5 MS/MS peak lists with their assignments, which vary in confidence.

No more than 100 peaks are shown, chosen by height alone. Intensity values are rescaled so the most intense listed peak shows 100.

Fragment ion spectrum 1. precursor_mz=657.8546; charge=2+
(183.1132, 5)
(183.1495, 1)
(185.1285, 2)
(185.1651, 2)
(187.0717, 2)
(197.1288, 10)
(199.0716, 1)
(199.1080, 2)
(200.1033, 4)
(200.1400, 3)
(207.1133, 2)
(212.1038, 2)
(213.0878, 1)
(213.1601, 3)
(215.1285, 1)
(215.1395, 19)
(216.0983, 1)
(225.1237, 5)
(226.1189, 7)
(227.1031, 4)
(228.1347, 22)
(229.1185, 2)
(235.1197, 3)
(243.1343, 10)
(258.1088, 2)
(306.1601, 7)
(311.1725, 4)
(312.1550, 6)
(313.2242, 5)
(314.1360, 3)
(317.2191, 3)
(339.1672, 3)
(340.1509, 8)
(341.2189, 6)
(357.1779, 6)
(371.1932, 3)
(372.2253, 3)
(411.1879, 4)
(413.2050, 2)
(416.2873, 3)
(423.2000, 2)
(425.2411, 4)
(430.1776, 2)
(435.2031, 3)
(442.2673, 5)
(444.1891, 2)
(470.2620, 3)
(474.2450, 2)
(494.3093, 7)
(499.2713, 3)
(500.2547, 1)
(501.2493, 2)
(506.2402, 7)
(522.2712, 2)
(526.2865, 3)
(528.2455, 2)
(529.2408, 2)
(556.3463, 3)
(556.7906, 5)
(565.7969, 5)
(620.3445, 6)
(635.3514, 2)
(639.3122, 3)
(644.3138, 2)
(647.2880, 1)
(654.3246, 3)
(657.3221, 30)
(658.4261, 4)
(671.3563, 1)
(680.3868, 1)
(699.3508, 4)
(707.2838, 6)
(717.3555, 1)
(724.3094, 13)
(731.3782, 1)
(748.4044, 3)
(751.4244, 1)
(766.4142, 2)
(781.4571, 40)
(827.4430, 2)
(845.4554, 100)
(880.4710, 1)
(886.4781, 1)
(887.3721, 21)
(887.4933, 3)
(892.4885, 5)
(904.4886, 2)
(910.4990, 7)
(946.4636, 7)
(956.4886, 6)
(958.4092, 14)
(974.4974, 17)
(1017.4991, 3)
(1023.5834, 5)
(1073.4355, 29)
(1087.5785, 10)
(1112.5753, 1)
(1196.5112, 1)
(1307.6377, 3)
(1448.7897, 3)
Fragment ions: none
Best hit: not identified
Observed mass: 1313.695 Da

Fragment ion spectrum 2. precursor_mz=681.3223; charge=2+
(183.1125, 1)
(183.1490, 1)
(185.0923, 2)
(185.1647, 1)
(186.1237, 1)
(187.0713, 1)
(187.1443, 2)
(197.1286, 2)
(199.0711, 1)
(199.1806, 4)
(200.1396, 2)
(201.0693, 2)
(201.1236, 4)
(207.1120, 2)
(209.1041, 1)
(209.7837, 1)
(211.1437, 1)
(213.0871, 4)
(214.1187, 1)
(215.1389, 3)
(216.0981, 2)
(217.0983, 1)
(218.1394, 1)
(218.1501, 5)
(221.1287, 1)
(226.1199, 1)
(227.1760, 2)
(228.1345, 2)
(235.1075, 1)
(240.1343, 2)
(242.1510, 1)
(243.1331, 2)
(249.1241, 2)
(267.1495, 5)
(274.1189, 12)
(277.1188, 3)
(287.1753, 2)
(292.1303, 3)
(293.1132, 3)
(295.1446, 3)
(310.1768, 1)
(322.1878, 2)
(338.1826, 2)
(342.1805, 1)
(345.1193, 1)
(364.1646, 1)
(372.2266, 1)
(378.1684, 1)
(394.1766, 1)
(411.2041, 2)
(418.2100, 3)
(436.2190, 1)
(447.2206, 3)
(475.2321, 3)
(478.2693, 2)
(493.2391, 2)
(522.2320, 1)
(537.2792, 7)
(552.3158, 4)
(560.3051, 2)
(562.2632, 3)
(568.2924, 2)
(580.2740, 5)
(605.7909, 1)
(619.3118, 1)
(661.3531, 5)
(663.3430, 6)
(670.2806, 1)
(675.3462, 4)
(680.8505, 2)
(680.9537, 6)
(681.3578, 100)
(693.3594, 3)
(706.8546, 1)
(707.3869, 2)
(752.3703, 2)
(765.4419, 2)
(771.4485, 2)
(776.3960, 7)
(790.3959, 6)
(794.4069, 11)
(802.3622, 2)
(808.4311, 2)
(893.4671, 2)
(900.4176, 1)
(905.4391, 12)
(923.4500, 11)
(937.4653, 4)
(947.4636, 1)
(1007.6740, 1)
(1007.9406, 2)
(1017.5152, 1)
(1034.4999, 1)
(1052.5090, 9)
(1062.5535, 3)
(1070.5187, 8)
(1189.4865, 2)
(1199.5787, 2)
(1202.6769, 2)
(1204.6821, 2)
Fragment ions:
200.1396 y2-H2O
201.1236 y2-NH3
218.1501 y2
274.1189 b3-H2O
292.1303 b3
378.1684 int. FET
418.2100 y3-H2O
436.2190 y3
475.2321 y4-H2O
493.2391 y4
562.2632 y5-H2O
580.2740 y5
675.3462 y6-H2O
693.3594 y6
776.3960 y7-H2O
794.4069 y7
905.4391 y8-H2O
923.4500 y8
1052.5090 y9-H2O
1070.5187 y9
1199.5787 y10-H2O
Best hit: GSFFETLSGW(diox)AK - fairly high
Precursor mass error: +0.1 ppm | Observed mass: 1360.630 Da

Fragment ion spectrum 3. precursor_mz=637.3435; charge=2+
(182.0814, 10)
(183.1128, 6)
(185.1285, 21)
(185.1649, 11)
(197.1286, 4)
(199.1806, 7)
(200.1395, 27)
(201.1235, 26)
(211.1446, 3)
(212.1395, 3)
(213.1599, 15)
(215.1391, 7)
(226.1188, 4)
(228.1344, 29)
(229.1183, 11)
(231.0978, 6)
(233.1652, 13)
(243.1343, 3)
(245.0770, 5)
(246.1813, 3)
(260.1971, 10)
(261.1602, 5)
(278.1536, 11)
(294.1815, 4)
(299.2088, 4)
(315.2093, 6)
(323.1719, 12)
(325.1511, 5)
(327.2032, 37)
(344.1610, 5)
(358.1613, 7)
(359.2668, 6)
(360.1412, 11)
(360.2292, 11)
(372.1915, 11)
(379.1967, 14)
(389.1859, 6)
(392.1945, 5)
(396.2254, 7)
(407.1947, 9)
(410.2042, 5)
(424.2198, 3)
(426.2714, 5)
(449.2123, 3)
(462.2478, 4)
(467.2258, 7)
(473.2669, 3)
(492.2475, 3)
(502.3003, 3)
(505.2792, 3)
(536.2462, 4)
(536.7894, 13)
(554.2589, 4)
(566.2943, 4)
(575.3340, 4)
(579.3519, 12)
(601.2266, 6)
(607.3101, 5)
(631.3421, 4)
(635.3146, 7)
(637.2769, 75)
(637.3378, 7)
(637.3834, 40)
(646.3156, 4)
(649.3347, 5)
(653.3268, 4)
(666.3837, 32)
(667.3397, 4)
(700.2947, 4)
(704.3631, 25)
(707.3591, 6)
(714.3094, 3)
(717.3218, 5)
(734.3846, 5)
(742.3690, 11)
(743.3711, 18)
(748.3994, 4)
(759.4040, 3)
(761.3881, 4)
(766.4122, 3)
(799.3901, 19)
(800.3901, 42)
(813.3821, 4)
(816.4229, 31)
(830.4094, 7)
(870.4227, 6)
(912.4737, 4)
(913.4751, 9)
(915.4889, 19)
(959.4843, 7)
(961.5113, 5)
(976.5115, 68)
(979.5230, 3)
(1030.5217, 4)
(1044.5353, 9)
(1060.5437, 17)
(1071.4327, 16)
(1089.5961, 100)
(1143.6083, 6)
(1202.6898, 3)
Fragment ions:
182.0814 y1
200.1395 a2
228.1344 b2
299.2088 a3
327.2032 b3
426.2714 b4
492.2475 y4-H2O
607.3101 y5
704.3631 y6
743.3711 y7-H2O
761.3881 y7
830.4094 y8-H2O
961.5113 b10-H2O
979.5230 b10
Best hit: NLVVSGPPQSLY - high
Precursor mass error: +0.8 ppm | Observed mass: 1272.672 Da

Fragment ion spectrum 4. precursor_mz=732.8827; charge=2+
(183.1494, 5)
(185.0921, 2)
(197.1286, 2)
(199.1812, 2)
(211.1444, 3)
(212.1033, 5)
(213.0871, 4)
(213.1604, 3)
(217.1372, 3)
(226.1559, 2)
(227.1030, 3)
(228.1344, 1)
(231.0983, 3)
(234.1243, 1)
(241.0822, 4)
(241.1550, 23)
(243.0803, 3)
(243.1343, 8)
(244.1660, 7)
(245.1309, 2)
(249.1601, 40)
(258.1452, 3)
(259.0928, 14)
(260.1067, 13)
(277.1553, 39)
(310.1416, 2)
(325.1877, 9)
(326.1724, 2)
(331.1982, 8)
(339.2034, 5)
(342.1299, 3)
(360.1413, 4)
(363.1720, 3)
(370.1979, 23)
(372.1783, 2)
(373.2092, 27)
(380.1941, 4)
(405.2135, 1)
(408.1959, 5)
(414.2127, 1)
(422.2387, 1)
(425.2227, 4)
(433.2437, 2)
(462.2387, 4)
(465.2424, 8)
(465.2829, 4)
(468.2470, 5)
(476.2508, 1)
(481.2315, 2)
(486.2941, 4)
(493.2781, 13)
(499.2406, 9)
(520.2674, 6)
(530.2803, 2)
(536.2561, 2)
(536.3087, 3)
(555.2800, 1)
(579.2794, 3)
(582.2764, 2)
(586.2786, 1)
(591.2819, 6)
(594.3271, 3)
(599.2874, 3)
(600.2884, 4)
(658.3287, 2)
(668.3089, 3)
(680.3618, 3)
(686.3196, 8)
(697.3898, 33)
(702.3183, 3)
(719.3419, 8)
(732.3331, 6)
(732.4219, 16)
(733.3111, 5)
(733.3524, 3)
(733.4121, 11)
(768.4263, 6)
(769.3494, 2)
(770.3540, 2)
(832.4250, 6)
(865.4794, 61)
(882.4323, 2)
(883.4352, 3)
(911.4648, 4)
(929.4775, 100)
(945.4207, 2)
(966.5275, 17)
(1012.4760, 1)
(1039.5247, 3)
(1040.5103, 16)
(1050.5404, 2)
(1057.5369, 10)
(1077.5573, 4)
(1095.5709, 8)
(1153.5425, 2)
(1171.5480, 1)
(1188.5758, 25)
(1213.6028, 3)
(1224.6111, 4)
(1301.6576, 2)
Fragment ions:
213.1604 a2
241.1550 b2
258.1452 y2-H2O
325.1877 int. PNL
342.1299 int. EET-H2O
360.1413 int. EET
370.1979 b3
372.1783 int. IEE
373.2092 y3
380.1941 int. PAPN
422.2387 int. PNLP
433.2437 y8++
481.2315 b4-H2O
486.2941 y4
493.2781 int. PAPNL
499.2406 b4
582.2764 b5-H2O
600.2884 b5
680.3618 y6-NH3
697.3898 y6
768.4263 y7
865.4794 y8
966.5275 y9
1077.5573 y10-H2O
1095.5709 y10
1224.6111 y11
Best hit: (fo)-VIEETPAPNLPEK - fairly high
Precursor mass error: +0.0 ppm | Observed mass: 1463.751 Da

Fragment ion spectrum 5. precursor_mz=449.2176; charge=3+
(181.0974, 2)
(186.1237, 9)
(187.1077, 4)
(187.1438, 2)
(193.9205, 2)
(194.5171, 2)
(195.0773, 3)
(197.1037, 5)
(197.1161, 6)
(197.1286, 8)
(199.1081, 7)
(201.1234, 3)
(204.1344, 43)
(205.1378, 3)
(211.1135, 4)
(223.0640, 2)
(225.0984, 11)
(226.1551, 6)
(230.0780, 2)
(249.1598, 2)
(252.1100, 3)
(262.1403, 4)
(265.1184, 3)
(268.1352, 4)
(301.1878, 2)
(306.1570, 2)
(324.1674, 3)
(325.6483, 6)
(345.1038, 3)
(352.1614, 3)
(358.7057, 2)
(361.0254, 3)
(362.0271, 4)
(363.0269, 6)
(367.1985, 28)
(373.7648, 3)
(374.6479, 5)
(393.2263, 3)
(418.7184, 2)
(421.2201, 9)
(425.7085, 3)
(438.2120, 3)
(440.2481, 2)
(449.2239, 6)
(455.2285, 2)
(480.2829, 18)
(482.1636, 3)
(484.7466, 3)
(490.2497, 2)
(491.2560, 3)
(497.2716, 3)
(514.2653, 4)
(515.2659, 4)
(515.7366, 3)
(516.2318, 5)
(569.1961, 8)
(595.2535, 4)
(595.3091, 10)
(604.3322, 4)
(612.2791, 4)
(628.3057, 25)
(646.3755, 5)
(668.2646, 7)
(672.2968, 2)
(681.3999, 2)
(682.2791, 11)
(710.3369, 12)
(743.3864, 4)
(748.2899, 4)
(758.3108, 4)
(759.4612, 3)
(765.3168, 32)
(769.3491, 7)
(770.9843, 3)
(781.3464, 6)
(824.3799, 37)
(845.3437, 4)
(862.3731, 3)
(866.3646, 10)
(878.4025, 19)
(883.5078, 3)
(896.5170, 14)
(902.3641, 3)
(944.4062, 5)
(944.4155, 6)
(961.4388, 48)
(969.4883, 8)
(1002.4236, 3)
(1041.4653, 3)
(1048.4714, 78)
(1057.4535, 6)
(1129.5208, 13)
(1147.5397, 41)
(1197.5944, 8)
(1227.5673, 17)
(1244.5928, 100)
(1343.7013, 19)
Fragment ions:
181.0974 b2-H2O
186.1237 y2-H2O
187.1077 y2-NH3
197.1037 int. SH-CO
197.1286 int. PV
199.1081 b2
204.1344 y2
205.1378 y2 iso1
225.0984 int. SH
230.0780 int. ND
252.1100 int. HN
306.1570 int. VSH-H2O
324.1674 int. VSH
345.1038 int. NDD
367.1985 y3
421.2201 int. PVSH
438.2120 int. VSHN
480.2829 y4
482.1636 int. HNDD
515.7366 y9-H2O++
595.3091 y5
710.3369 y6
824.3799 y7
866.3646 b8
944.4062 y8-NH3
961.4388 y8
1048.4714 y9
1129.5208 y10-H2O
1147.5397 y10
1227.5673 y11-NH3
1244.5928 y11
Best hit: TPVSHNDDLYGK - high
Precursor mass error: -0.0 ppm | Observed mass: 1344.631 Da

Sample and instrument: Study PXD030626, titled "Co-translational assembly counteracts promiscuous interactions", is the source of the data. Sample organism: Saccharomyces cerevisiae. Proteins were digested with trypsin. Instrument | Orbitrap Fusion Lumos. The software merged each recognised isotope cluster into one peak at charge 1.